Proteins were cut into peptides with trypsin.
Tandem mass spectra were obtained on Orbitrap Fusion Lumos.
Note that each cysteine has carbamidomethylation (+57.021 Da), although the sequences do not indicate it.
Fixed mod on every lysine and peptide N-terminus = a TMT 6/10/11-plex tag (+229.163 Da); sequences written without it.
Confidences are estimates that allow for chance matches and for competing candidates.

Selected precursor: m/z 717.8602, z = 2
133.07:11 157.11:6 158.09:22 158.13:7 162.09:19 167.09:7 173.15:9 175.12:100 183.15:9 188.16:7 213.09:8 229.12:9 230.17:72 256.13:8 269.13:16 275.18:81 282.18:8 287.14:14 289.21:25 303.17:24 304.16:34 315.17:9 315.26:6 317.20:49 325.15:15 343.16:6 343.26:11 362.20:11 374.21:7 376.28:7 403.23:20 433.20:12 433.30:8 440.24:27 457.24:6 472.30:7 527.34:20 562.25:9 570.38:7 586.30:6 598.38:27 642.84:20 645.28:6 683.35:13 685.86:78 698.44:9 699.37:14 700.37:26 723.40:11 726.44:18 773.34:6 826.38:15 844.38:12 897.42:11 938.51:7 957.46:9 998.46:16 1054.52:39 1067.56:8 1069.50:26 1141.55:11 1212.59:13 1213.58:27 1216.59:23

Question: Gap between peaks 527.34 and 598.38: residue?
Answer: The peaks are 71.04 apart, matching alanine (A) with residue mass 71.04.

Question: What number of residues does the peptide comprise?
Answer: Number of residues: 10.

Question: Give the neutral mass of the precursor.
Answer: By the relation M = (m/z − 1.00728) × 2, M is 1433.706 Da.

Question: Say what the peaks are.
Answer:
| m/z | ion |
|---|---|
| 157.11 | y1-H2O |
| 158.09 | y1-NH3 |
| 175.12 | y1 |
| 230.17 | whole tag |
| 282.18 | PLA internal |
| 287.14 | y2-NH3 |
| 289.21 | a1 |
| 304.16 | y2 |
| 317.20 | b1 |
| 433.20 | y3 |
| 527.34 | b3 |
| 562.25 | y4 |
| 570.38 | a4 |
| 598.38 | b4 |
| 645.28 | y5-CH4SO |
| 685.86 | parent-CH4SO^2+ |
| 698.44 | a5 |
| 726.44 | b5 |
| 773.34 | y6-CH4SO |
| 844.38 | y7-CH4SO |
| 938.51 | b7-CH4SO |
| 957.46 | y8-CH4SO |
| 1054.52 | y9-CH4SO |
| 1067.56 | b8-CH4SO |

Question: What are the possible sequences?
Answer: SPLAQM(ox)EEER
Confidence in the match: 99%

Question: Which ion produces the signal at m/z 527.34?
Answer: m/z 527.34 is due to b3, that is, the first 3 residues (SPL), charge 1+.

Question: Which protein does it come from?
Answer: Septin-7 (Septin7, O55131), residues 333 to 342.

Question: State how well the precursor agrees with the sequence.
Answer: The theoretical value, m/z 717.8584, yields a relative error of +2.4 ppm.

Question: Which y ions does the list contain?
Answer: y1, y2, y3 and y4.